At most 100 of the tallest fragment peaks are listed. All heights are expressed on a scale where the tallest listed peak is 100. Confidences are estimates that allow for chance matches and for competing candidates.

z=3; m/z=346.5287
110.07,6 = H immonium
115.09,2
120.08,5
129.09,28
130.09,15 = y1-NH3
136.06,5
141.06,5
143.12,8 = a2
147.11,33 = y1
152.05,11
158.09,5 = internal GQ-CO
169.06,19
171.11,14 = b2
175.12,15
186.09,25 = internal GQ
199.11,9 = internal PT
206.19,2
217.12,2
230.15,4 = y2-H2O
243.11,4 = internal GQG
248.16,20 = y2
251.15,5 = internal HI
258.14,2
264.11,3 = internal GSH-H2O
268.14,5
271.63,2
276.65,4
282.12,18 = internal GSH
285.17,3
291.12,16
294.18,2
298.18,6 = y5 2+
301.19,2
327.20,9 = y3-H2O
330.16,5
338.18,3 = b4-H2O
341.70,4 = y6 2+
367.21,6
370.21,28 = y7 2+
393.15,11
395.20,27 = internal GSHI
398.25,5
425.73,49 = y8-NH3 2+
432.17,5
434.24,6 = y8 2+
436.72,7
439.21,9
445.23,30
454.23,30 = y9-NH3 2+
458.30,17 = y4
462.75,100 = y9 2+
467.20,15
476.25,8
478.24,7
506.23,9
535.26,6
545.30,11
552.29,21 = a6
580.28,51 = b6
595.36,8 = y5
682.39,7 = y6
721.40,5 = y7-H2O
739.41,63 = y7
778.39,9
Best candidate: LGQGSHIPTK
How sure: near certain
Modified residues: none; Molecular formula: C45H76N14O14; Calculated monoisotopic mass: 1036.5665 Da; Mass error: -2.2 ppm; Explained intensity: 69%; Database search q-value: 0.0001; Order not shown by the fragments: I7-P8

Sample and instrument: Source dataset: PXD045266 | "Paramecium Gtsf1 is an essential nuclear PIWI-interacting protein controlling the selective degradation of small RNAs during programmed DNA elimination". The biological source of the sample is Paramecium triaurelia. The sample: strain: 51; material: whole cells; time: about 1.5 h before onset of autogamy; extract: anti-FLAG immunoprecipitation. The proteins underwent trypsin digestion. Acquisition instrument: LTQ Orbitrap Elite.